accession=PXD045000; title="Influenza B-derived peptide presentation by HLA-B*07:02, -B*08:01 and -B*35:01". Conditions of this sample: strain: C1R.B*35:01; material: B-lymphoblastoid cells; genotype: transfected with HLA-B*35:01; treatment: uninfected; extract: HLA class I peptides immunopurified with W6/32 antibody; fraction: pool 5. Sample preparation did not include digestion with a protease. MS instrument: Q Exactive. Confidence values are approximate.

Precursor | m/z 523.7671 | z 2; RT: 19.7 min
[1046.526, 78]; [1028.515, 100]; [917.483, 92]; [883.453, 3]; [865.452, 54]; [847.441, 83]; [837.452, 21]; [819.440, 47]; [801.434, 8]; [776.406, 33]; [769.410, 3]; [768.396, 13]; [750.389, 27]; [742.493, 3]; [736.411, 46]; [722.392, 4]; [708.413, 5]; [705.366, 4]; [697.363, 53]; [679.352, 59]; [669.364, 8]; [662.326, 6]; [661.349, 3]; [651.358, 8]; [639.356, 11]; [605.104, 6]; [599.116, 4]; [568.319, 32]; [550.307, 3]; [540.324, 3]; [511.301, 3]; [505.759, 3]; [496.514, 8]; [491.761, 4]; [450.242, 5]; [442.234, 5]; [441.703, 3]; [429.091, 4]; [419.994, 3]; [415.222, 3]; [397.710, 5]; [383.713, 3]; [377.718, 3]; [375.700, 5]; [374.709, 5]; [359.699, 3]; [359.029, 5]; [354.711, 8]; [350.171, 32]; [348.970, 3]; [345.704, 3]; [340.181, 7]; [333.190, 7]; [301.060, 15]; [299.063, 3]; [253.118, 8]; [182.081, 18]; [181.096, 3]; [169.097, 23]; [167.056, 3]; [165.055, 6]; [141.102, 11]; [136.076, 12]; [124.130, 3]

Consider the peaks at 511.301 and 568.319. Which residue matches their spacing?
Delta = 57.018; match: glycine (G) (residue mass 57.021).

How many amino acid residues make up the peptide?
Number of residues: 9.

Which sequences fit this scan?
EPRKGEPAY
Reliability: almost certain, 99%

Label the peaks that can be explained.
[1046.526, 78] precursor; [1028.515, 100] n/a; [917.483, 92] y8; [883.453, 3] n/a; [865.452, 54] b8; [847.441, 83] b8-18; [837.452, 21] a8; [819.440, 47] n/a; [801.434, 8] n/a; [776.406, 33] b7-18; [769.410, 3] n/a; [768.396, 13] n/a; [750.389, 27] n/a; [742.493, 3] n/a; [736.411, 46] n/a; [722.392, 4] n/a; [708.413, 5] n/a; [705.366, 4] n/a; [697.363, 53] b6; [679.352, 59] b6-18; [669.364, 8] a6; [662.326, 6] n/a; [661.349, 3] n/a; [651.358, 8] n/a; [639.356, 11] n/a; [605.104, 6] n/a; [599.116, 4] n/a; [568.319, 32] b5; [550.307, 3] b5-18; [540.324, 3] a5; [511.301, 3] b4; [505.759, 3] n/a; [496.514, 8] n/a; [491.761, 4] n/a; [450.242, 5] y8-18^2; [442.234, 5] n/a; [441.703, 3] n/a; [429.091, 4] n/a; [419.994, 3] n/a; [415.222, 3] n/a; [397.710, 5] b7^2; [383.713, 3] n/a; [377.718, 3] n/a; [375.700, 5] n/a; [374.709, 5] n/a; [359.699, 3] n/a; [359.029, 5] n/a; [354.711, 8] n/a; [350.171, 32] y3; [348.970, 3] n/a; [345.704, 3] n/a; [340.181, 7] b6-18^2; [333.190, 7] n/a; [301.060, 15] n/a; [299.063, 3] n/a; [253.118, 8] y2; [182.081, 18] y1; [181.096, 3] n/a; [169.097, 23] int(PA); [167.056, 3] n/a; [165.055, 6] n/a; [141.102, 11] int(PA-28); [136.076, 12] Imm-Y; [124.130, 3] n/a

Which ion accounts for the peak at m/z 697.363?
Peak m/z 697.363 -> b6: the first 6 residues (EPRKGE), charge 1+.

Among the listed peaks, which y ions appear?
y1, y2, y3 and y8.

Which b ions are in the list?
b4, b5, b6, b7 and b8.

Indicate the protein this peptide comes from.
Autism susceptibility gene 2 protein (AUTS2, Q8WXX7), residues 963 to 971.